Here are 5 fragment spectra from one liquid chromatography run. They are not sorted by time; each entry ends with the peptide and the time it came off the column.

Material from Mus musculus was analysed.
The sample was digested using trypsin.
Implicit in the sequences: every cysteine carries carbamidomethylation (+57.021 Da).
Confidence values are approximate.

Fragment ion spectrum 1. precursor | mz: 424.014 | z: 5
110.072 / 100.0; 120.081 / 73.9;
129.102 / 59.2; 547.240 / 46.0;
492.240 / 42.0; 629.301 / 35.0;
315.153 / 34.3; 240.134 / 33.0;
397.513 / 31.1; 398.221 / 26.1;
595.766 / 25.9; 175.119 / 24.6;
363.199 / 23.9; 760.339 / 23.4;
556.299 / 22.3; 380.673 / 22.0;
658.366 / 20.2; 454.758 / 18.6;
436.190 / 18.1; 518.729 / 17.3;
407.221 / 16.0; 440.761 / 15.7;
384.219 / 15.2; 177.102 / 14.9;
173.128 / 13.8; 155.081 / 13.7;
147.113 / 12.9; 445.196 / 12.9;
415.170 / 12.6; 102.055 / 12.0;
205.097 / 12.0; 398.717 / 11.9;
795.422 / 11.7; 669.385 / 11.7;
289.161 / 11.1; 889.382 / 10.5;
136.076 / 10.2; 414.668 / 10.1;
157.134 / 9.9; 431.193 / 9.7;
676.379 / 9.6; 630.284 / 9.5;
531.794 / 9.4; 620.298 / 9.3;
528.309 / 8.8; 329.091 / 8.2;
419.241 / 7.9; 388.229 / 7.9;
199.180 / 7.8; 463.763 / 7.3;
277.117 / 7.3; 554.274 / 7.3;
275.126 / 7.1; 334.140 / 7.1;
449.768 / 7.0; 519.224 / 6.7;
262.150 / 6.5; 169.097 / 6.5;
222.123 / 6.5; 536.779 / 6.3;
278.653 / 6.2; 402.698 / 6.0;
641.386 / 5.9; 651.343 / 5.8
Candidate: EKPAIHHIPGFEMHETSR
Reliability: 99%
Peak labels:
102.055: a1
110.072: imm. H
120.081: imm. F
155.081: int. PG
169.097: b3-18(2+)
175.119: y1
177.102: int. GF-28
205.097: int. GF
240.134: b2-18
262.150: y2
275.126: int. HH
277.117: int. FE
315.153: y5(2+)
334.140: int. GFE
363.199: y3
380.673: y6(2+)
397.513: y10(3+)
398.221: b7-18(2+)
407.221: b7(2+)
419.241: int. PAIH
431.193: int. PGFE
436.190: y7-18(2+)
445.196: y7(2+)
454.758: b8-18(2+)
463.763: b8(2+)
492.240: y4
518.729: y8(2+)
531.794: b10-18(2+)
547.240: y9(2+)
556.299: int. PAIHH
595.766: y10(2+)
629.301: y5
658.366: b6-18
669.385: int. PAIHHI
676.379: b6
760.339: y6
795.422: b7-18
889.382: y7
tR = 60.6 min

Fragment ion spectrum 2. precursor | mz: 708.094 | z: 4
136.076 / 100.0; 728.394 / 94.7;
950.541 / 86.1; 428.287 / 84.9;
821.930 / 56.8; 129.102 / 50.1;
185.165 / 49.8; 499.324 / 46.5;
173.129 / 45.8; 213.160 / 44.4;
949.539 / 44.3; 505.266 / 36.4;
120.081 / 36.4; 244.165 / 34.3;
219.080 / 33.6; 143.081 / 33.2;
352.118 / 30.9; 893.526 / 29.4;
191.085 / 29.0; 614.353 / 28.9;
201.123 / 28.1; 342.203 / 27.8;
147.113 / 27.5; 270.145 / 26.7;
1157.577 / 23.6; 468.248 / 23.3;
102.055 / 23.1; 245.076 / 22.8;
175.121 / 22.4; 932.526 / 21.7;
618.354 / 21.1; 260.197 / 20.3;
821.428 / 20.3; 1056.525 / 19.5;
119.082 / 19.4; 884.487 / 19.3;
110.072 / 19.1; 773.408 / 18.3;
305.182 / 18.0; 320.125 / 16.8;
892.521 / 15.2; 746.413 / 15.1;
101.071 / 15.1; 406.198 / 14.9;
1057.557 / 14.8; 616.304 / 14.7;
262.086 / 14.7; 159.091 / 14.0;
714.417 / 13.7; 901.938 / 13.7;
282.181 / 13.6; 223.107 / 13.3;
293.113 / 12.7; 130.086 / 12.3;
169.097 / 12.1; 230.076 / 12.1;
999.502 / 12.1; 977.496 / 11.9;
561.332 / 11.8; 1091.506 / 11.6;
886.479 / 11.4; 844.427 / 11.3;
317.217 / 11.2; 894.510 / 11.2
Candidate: IVEYLQSYDEITAM[Oxidation]TGDGVNDAPALK
Reliability: 99%
Peak labels:
101.071: imm. Q
102.055: imm. E
129.102: y1-18
130.086: y1-17
136.076: imm. Y
147.113: y1
185.165: a2
213.160: b2
230.076: int. GDG
260.197: y2
282.181: int. PAL
320.125: int. TAM[Oxidation]
342.203: b3
406.198: int. EYL
428.287: y4
499.324: y5
505.266: b4
614.353: y6
618.354: b5
728.394: y7
746.413: b6
884.487: y9
999.502: y10
1056.525: y11
1157.577: y12
tR = 118.7 min

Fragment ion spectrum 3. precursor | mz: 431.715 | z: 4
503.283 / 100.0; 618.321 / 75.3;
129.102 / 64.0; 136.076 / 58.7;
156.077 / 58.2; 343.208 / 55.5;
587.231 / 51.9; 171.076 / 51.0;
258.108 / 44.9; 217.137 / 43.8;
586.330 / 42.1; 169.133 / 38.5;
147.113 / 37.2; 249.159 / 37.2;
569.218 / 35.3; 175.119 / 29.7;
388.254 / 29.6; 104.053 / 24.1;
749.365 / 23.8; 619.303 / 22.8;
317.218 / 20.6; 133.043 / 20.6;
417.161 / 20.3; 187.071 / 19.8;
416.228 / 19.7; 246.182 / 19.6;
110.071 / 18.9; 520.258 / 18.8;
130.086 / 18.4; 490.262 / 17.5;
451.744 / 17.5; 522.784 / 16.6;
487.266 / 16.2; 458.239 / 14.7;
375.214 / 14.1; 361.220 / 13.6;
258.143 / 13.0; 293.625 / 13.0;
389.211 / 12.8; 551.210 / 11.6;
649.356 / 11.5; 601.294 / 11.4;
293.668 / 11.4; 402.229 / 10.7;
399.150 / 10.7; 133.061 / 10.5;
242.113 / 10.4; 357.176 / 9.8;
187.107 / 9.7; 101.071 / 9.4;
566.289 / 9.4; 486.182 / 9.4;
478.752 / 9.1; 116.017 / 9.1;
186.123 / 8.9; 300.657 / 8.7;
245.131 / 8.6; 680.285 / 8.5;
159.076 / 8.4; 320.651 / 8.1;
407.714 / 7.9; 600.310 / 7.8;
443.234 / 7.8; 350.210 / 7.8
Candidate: KVDTHIHAAACMNQK
Reliability: 99%
Peak labels:
101.071: imm. Q
104.053: imm. M
110.071: imm. H
129.102: y1-18
130.086: y1-17
133.043: imm. C(cam)
147.113: y1
258.143: y2-17
389.211: y3
407.714: b7-17(2+)
416.228: b7(2+)
443.234: b8-17(2+)
451.744: b8(2+)
478.752: b9-17(2+)
487.266: b9(2+)
520.258: y4
522.784: b10(2+)
680.285: y5
tR = 36.6 min

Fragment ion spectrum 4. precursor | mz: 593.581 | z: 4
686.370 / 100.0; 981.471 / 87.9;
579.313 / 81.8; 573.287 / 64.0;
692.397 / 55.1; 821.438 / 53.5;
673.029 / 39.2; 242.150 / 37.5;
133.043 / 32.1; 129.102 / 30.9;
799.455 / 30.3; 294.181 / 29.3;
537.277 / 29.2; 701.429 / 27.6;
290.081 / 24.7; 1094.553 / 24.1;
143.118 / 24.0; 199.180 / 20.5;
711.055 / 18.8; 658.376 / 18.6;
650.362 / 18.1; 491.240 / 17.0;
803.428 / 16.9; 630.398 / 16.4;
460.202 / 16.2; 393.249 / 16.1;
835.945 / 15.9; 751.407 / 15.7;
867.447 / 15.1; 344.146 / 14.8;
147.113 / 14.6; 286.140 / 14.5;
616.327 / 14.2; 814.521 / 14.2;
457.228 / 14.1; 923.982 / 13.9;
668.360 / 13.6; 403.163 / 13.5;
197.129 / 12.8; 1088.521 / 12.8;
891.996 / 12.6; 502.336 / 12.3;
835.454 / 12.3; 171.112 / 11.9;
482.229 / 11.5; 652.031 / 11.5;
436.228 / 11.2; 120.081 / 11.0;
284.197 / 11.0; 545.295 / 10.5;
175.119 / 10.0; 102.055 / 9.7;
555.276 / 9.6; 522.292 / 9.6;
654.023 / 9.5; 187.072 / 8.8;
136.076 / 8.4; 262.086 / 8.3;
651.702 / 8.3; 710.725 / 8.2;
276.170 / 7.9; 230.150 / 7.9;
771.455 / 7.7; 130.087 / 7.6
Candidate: AGLLGLLEEM[Oxidation]RDDKLAQLITR
Reliability: 99%
Peak labels:
102.055: imm. E
175.119: y1
242.150: b3
276.170: y2
502.336: y4
616.327: y15(3+)
630.398: y5
654.023: y16(3+)
673.029: y17(3+)
701.429: y6
710.725: y18(3+)
711.055: y18(3+) M+1
814.521: y7
835.945: b15(2+)
867.447: y14(2+)
923.982: y15(2+)
Probably mixed in: TKDDIIICEIGEVFK/3 at m/z 593.98, with y1 147.113, b2 230.150, y2 294.181, y3 393.249, b4 460.202, y4 522.292, b5 573.287, y5 579.313, b6 686.370, y6 692.397, b7 799.455, y7 821.438, y8 981.471, y9 1094.553
tR = 133.1 min

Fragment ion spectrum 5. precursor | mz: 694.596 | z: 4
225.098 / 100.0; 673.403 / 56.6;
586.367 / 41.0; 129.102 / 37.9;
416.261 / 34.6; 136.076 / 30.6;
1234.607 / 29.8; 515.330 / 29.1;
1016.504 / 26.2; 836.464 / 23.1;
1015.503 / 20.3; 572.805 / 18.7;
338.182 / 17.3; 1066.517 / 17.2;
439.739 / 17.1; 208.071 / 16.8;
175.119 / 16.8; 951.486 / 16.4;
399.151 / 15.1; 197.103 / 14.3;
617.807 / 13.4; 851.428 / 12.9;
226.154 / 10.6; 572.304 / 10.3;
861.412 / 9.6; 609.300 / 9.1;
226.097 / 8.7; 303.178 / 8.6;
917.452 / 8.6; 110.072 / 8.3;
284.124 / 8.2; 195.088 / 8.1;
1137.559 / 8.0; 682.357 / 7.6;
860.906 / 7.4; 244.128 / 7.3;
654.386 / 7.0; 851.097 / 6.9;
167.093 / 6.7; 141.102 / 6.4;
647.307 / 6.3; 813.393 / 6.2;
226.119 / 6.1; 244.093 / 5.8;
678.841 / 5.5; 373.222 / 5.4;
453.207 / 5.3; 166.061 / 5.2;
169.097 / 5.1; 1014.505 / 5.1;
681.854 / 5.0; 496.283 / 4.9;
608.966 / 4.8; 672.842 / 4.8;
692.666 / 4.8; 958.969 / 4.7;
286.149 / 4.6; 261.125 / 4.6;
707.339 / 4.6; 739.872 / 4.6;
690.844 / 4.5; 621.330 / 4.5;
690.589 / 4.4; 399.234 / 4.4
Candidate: SHIDKTLM[Oxidation]LNEDKPADDYSAVLQR
Reliability: 99%
Peak labels:
110.072: imm. H
136.076: imm. Y
141.102: int. PA-28
169.097: int. PA
175.119: y1
197.103: a2
225.098: b2
226.154: int. KP
244.093: int. NE
244.128: int. DK
261.125: int. LM[Oxidation]
284.124: int. PAD
286.149: y2-17
303.178: y2
338.182: b3
399.151: int. PADD
399.234: y3-17
416.261: y3
453.207: b4
515.330: y4
586.367: y5
608.966: b16(3+)
609.300: y11-17(2+)
617.807: y11(2+)
647.307: b17(3+)
672.842: y23(4+)
673.403: y6
681.854: y12(2+)
682.357: b6
707.339: b12(2+)
836.464: y7
851.097: y22(3+)
851.428: y22(3+) M+1
860.906: y15(2+)
861.412: y15(2+) M+1
917.452: y16(2+)
951.486: y8
1066.517: y9
1137.559: y10
1234.607: y11
tR = 84.0 min